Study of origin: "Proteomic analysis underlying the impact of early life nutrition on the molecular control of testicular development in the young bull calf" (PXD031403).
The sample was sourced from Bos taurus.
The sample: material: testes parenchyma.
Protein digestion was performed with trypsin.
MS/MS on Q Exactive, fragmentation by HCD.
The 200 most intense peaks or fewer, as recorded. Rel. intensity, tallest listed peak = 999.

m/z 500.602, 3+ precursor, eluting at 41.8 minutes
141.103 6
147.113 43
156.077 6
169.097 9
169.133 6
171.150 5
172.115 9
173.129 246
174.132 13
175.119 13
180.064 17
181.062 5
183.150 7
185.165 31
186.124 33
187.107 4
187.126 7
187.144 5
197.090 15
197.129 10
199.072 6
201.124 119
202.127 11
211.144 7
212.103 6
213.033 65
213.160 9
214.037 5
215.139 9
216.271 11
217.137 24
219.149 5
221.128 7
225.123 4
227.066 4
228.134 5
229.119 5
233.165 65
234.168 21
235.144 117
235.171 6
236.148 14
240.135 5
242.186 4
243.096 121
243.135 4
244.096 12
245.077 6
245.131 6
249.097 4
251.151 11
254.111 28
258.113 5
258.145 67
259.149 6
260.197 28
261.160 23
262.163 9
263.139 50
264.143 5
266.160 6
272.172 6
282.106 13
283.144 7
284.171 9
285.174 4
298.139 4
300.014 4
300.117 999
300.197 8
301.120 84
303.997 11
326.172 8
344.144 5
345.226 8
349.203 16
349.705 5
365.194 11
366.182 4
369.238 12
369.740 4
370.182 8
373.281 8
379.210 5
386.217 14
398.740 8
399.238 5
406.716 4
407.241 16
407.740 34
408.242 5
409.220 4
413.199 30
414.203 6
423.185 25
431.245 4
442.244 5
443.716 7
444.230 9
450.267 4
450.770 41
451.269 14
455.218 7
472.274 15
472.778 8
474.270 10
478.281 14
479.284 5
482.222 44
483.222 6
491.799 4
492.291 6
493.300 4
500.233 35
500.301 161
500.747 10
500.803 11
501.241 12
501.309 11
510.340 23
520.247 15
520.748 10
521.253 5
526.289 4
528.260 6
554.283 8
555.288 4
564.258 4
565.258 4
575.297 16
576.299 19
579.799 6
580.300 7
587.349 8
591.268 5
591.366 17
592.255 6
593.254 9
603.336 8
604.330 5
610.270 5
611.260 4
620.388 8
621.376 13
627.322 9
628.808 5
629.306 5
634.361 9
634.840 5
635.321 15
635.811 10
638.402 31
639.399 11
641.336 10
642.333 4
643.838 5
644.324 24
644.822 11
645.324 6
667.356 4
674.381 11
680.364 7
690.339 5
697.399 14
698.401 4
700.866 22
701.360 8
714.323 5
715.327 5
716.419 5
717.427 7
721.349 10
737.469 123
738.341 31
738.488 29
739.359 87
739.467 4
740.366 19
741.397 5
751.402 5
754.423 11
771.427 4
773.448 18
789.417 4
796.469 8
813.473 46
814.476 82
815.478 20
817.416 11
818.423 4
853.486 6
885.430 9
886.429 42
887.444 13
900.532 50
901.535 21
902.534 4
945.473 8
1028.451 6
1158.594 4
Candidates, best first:
- VLENVQHYQELK (prob. 0.90)
Modified residues: none
Elemental formula: C67H106N18O21
Calculated monoisotopic mass: 1498.7780 Da
Backbone bonds with an ion: 8 of 11
Order taken from the database: N4-V5, Y8-E10
Ion assignments:
147.113 y1
260.197 y2
680.364 y5
817.416 y6
409.220 y6²⁺
945.473 y7
1158.594 y9
579.799 y9²⁺
644.324 y10²⁺
700.866 y11²⁺
213.160 b2
242.186 y2-H2O
635.321 y10-H2O²⁺
635.811 y10-NH3²⁺
185.165 a2
580.300 y9²⁺ M+1
644.822 y10²⁺ M+1
645.324 y10²⁺ M+2
818.423 y6 M+1